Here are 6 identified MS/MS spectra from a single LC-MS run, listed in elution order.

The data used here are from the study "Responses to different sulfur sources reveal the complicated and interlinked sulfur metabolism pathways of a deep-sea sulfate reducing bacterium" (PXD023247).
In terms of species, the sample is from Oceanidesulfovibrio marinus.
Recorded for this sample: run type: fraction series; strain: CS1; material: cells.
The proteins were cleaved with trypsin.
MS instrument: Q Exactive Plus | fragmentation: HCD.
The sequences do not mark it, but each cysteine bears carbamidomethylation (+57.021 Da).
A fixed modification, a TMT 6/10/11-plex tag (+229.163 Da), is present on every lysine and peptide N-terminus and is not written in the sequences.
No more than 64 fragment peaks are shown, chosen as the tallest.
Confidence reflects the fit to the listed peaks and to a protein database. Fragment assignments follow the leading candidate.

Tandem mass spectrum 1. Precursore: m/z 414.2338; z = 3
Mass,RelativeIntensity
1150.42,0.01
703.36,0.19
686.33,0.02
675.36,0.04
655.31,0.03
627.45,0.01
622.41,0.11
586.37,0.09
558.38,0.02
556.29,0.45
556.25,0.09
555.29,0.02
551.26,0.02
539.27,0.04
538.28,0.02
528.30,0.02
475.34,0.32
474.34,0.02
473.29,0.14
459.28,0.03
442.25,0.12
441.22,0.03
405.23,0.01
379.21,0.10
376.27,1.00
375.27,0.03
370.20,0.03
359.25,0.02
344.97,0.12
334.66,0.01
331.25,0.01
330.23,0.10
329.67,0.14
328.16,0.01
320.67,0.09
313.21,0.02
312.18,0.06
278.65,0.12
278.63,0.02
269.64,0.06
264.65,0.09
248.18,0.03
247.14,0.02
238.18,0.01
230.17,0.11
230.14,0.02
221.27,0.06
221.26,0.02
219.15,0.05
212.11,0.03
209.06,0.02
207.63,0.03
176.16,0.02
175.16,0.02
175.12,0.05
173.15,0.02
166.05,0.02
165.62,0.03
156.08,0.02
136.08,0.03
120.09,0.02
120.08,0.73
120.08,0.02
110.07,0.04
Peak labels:
ion	m/z
H immonium	110.07
y1	175.12
y3-H2O++	212.11
whole tag	230.17
y4++	278.63
y2	312.18
y5++	328.16
y3	441.22
b3	473.29
y4	556.25
a4	558.38
b4	586.37
y5	655.31
Best hit: SVGLVDEHR
Certainty: fairly confident, 90%
Other contenders: n/a
PTMs: only the fixed ones | Bond coverage: 6 of 8

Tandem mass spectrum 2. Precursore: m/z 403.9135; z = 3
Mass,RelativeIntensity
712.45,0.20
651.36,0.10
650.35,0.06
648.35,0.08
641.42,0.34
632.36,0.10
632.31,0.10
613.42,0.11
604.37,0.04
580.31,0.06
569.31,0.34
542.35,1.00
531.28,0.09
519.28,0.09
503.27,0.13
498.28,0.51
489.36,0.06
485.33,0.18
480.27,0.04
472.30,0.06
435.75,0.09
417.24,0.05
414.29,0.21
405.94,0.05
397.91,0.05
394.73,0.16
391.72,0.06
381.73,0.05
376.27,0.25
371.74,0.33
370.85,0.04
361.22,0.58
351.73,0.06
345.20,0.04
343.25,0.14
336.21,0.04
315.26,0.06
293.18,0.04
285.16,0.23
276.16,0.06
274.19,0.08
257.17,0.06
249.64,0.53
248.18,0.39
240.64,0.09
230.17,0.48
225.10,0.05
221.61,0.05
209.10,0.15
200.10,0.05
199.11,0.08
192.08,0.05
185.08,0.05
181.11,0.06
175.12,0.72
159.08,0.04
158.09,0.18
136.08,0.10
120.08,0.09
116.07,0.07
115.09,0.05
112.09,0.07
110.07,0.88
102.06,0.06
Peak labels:
ion	m/z
H immonium	110.07
R-NH3 immonium	112.09
y1-NH3	158.09
y1	175.12
AH-CO internal	181.11
AAG internal	200.10
AH internal	209.10
HS internal	225.10
whole tag	230.17
y4-H2O++	240.64
y4++	249.64
y2	274.19
y5-H2O++	276.16
y5++	285.16
a1	315.26
b1	343.25
y3	361.22
prec-H2O+++	397.91
b2	414.29
y4-H2O	480.27
b3	485.33
y4	498.28
b4	542.35
y5	569.31
a5	613.42
b5	641.42
y6-NH3	651.36
b6	712.45
Best hit: LAAGVAHSVR
Certainty: confident, 99%
Other contenders: n/a
PTMs: only the fixed ones | Bond coverage: 9 of 9

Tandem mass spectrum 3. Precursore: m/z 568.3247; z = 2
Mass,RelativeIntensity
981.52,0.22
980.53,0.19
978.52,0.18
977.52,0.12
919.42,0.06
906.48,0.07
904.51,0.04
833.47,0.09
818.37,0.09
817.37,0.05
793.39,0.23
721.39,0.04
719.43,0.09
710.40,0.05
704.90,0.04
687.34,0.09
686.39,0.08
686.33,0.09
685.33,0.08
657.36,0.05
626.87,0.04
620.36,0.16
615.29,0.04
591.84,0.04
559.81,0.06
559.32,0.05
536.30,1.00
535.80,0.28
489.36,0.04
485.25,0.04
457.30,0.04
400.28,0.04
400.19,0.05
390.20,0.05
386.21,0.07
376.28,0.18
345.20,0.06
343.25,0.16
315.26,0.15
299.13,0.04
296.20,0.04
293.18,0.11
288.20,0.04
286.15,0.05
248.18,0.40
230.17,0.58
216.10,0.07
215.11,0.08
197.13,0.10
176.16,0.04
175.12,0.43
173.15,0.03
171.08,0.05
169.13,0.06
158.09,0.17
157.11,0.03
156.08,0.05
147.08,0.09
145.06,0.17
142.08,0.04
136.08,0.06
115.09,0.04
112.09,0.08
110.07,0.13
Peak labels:
ion	m/z
R-NH3 immonium	112.09
Y immonium	136.08
y1-H2O	157.11
y1-NH3	158.09
y1	175.12
y2-NH3	215.11
whole tag	230.17
y3-NH3	286.15
a1	315.26
b1	343.25
y4-NH3	400.19
b2	400.28
b3	457.30
prec-H2O++	559.32
prec-NH3++	559.81
b4	620.36
b5	719.43
y8	793.39
b6	833.47
b7	904.51
Best hit: IGGYVNAGR
Certainty: confident, 99%
Other contenders: n/a
PTMs: only the fixed ones | Bond coverage: 8 of 8

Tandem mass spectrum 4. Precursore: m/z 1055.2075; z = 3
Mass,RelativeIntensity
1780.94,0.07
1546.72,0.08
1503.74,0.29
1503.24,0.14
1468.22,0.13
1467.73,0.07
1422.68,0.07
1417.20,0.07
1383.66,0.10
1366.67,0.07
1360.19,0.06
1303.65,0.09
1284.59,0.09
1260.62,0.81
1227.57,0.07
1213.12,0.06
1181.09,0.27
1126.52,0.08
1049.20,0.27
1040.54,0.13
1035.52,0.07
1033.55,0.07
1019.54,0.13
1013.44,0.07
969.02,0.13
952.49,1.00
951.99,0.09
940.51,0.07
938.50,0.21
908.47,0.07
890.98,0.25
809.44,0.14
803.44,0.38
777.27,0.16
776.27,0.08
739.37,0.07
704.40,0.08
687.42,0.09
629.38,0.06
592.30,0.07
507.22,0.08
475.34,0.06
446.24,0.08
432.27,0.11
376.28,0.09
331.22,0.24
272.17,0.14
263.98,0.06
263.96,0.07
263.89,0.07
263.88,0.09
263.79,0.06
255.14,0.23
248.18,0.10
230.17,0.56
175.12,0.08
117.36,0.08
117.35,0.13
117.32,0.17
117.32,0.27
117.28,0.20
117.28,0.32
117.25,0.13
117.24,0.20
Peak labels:
ion	m/z
y1	175.12
whole tag	230.17
y2-NH3	255.14
y2	272.17
b1	331.22
b2	432.27
y4	446.24
b3	592.30
b4	739.37
y7	803.44
y13++	809.44
y14++	890.98
y15++	940.51
b12++	952.49
y16++	969.02
b6	1013.44
y17++	1019.54
prec-H2O+++	1049.20
b7	1126.52
b17++	1181.09
y20++	1213.12
b8	1227.57
y12	1260.62
b9	1284.59
y22++	1366.67
b10	1383.66
y23++	1417.20
b11	1546.72
y14	1780.94
Best hit: TTCFNCITGVYKPTSGDIMLSSPR
Certainty: confident, 99%
Other contenders: n/a
PTMs: only the fixed ones | Bond coverage: 15 of 23

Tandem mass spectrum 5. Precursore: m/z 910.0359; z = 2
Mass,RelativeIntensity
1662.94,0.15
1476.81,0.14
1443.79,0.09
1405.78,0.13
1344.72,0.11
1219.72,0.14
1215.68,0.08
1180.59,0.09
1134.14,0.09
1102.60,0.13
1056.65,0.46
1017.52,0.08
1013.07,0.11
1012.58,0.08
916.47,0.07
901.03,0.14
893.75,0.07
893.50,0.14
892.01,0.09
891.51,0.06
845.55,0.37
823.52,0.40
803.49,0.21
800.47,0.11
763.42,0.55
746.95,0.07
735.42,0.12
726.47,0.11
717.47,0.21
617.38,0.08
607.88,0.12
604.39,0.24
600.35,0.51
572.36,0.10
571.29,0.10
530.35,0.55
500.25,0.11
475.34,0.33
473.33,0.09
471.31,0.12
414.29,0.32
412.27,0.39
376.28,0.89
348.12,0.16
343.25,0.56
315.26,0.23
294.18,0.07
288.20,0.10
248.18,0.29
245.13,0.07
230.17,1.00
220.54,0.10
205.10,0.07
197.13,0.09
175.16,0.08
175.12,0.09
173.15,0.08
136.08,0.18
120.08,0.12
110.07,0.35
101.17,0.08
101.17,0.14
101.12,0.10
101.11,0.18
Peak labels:
ion	m/z
Y immonium	136.08
whole tag	230.17
a1	315.26
b1	343.25
y1	376.28
b2	414.29
b3	471.31
y2	475.34
a4	572.36
b4	600.35
y3	604.39
y4	717.47
a5	735.42
b5	763.42
prec-H2O++	901.03
y7	1056.65
b8	1102.60
b9	1215.68
y8	1219.72
b10	1344.72
y10	1405.78
b11	1443.79
y11	1476.81
Best hit: IAGEYPLEIEVK
Certainty: confident, 99%
Other contenders: n/a
PTMs: only the fixed ones | Bond coverage: 9 of 11

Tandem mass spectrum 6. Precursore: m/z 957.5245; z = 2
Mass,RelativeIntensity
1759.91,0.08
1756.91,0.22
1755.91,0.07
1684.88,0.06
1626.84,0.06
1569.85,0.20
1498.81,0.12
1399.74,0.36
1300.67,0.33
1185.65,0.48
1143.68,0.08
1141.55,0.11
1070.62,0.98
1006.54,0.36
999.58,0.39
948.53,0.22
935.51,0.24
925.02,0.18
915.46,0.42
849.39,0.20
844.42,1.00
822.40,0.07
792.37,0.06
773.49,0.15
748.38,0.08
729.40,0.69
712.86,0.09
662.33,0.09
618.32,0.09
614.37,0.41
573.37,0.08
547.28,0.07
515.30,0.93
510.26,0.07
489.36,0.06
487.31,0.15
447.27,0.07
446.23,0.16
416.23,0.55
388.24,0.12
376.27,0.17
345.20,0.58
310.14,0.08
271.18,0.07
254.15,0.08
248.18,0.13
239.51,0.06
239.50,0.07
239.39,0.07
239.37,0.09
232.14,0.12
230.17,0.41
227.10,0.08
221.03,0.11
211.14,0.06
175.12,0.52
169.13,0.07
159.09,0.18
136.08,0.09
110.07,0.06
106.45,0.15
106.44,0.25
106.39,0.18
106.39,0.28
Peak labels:
ion	m/z
y1	175.12
PE internal	227.10
whole tag	230.17
y2-NH3	271.18
b1	345.20
a2	388.24
b2	416.23
a3	487.31
b3	515.30
y5	573.37
b4	614.37
b5	729.40
y7	773.49
b6	844.42
b7	915.46
y9	999.58
y10	1070.62
b9	1141.55
y11	1185.65
y12	1300.67
y13	1399.74
y14	1498.81
y15	1569.85
b14	1626.84
Best hit: DAVVDDAPETVTALLR
Certainty: confident, 99%
Other contenders: n/a
PTMs: only the fixed ones | Bond coverage: 11 of 15